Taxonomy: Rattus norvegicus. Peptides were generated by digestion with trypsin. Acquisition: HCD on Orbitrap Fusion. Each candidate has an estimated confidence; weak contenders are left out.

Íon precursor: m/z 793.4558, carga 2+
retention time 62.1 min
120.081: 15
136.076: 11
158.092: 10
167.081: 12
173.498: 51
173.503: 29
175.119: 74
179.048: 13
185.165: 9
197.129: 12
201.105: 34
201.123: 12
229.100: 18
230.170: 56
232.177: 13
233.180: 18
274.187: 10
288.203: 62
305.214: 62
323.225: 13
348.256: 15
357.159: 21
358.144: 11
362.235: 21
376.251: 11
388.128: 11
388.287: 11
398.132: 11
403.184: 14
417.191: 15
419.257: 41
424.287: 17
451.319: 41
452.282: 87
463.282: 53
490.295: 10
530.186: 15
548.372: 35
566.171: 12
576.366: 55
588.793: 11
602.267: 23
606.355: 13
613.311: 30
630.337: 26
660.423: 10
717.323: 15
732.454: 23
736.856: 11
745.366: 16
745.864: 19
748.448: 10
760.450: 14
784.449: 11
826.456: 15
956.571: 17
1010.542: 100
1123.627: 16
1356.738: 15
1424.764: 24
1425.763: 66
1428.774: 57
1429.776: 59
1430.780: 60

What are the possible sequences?
(tmtpro)-GTLPSPVPVC(cam)VR - near certain, 99%

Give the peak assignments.
158.09 y1-17
175.12 y1
274.19 y2
305.21 whole tag
357.16 int PVC(cam)
362.24 b1
417.19 y3-17
463.28 b2
548.37 a3
576.37 b3
613.31 y5-17
630.34 y5
732.45 a5
760.45 b5
784.45 prec-18^2
826.46 y7
956.57 b7
1010.54 y9
1123.63 y10

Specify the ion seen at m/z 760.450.
You are looking at b5 at m/z 760.450, which corresponds to the first 5 residues (GTLPS), charge 1+.

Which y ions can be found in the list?
y1, y2, y5, y7, y9 and y10.

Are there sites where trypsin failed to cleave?
None.

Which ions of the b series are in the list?
b1, b2, b3, b5 and b7.